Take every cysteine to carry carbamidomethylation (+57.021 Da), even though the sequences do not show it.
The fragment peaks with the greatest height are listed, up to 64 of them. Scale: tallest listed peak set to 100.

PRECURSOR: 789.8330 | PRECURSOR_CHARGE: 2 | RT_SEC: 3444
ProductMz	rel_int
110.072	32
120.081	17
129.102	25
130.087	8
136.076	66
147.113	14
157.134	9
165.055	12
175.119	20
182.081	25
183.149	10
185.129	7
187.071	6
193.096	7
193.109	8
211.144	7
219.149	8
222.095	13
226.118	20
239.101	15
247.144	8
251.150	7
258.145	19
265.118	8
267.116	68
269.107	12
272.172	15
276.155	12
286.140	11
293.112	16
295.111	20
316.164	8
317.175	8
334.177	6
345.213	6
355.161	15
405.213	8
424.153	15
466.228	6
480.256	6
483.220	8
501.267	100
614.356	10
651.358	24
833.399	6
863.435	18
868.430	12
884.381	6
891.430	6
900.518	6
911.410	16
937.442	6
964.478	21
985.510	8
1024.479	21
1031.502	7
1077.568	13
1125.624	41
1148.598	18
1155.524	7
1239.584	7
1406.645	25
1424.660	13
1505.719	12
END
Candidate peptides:
#1 MYEMSCYLPQEK [99%]
Modifications: only the fixed ones
Molecular formula: C68H103N15O22S3
Error: -3.2 ppm
Backbone bonds with an ion: 8 of 11
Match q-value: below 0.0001
Measured neutral mass: 1577.651 Da
Order not fixed by the main ion series: M1-Y2, C6-Y7, P9-Q10
Assignments: 147.113 [y1], 276.155 [y2], 501.267 [y4], 614.356 [y5], 937.442 [y7], 1024.479 [y8], 1155.524 [y9], 295.111 [b2], 424.153 [b3], 129.102 [y1-H2O], 130.087 [y1-NH3], 258.145 [y2-H2O], 267.116 [a2], 355.161 [internal-PQE], 136.076 [Imm-Y]

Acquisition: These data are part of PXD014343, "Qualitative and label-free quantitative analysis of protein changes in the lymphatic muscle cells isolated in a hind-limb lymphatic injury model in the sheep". Species: Ovis aries. The peptides come from proteins digested with trypsin. Instrument: Q Exactive.